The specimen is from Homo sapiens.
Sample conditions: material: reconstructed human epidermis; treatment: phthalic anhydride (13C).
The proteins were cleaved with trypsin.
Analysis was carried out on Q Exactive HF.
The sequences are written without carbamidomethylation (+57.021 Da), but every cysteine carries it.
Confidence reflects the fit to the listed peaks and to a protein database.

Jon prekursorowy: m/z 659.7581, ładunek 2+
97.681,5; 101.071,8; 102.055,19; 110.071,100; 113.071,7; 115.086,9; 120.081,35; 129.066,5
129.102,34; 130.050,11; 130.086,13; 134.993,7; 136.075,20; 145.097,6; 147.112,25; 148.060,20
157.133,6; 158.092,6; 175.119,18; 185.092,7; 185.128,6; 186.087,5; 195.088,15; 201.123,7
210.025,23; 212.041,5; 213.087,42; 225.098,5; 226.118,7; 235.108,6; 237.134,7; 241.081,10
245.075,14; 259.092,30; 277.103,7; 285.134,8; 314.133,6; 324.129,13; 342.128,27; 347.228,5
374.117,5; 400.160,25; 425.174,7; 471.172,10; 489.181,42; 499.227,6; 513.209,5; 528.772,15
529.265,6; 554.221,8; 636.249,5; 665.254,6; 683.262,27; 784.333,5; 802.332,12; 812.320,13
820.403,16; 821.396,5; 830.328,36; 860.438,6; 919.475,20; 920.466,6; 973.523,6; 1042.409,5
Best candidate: GHETEEFPDEE [0.99]
Mods: none | Chemical formula: C55H75N13O25 | Calculated mass: 1317.4997 Da | Matched intensity: 57% | Taxon: Homo sapiens | Peptide ends: one end was not made by the enzyme
Peak identities: imm. H (110.071); y4 (489.181); PD internal (213.087); b7 (830.328); imm. F (120.081); y2-H2O (259.092); PDE internal (342.128); b6 (683.262); y1 (148.060); imm. E (102.055); b2 (195.088); DE internal (245.075); b3 (324.129); b7-H2O (812.320); a7 (802.332); y1-H2O (130.050); y4-H2O (471.172); b5 (554.221); b4 (425.174); y2 (277.103); PD-CO internal (185.092); b6-H2O (665.254); y5 (636.249); y3-H2O (374.117); b9 (1042.409)